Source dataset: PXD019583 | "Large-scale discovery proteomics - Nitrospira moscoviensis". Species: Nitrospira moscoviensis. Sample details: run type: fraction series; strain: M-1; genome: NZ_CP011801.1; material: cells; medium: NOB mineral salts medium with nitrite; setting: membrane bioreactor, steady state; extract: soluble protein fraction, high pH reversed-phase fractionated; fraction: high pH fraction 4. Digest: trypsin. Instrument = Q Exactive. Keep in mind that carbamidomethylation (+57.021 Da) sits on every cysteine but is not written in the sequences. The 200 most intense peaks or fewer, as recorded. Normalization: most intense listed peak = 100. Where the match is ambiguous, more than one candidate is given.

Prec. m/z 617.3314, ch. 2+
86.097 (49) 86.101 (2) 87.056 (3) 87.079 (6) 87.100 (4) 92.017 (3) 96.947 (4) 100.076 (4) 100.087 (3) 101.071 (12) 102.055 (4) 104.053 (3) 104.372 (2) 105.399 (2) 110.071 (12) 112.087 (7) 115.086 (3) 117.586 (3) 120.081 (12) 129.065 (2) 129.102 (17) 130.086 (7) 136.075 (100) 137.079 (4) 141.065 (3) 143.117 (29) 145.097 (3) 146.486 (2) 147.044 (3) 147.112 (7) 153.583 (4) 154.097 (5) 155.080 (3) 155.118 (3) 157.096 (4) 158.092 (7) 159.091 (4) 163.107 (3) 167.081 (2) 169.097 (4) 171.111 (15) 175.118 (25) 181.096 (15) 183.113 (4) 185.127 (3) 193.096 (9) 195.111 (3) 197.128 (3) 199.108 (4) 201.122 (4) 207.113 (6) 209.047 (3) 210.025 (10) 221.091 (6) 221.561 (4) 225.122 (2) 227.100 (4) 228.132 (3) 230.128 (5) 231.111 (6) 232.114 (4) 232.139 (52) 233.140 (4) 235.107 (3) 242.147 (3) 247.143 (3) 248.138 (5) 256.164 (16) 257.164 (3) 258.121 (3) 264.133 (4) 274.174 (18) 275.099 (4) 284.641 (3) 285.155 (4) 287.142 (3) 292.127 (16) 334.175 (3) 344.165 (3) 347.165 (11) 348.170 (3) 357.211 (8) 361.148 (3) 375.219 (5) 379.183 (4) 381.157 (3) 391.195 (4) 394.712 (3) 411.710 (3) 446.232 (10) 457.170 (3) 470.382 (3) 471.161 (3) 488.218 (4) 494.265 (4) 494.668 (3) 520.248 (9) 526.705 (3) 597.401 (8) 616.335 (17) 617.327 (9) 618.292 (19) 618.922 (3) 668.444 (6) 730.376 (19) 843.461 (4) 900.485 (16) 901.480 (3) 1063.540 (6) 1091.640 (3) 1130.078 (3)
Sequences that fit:
#1 VAYGINGLVN(+0.98)GR 0.99
Modifications: deamidation on N10 | Molecular formula: C54H88N16O17 | Bond coverage: 8 of 11 | Order not shown by the fragments: V1-A2, N6-L8
Matched peaks:
175.118  y1
232.139  y2
347.165  y3
446.232  y4
730.376  y7
843.461  y8
900.485  y9
1063.540  y10
171.111  b2
334.175  b3
391.195  b4
158.092  y1-NH3
143.117  a2
617.327  precursor++
193.096  int YG-CO
207.113  int AY-CO
221.091  int YG
228.132  int IN
235.107  int AY
285.155  int GIN
292.127  int AYG
86.097  imm(L/I)
87.056  imm(N)
112.087  imm(R-NH3)
136.075  imm(Y)
137.079  imm(Y) M+1
233.140  y2 M+1
348.170  y3 M+1
901.480  y9 M+1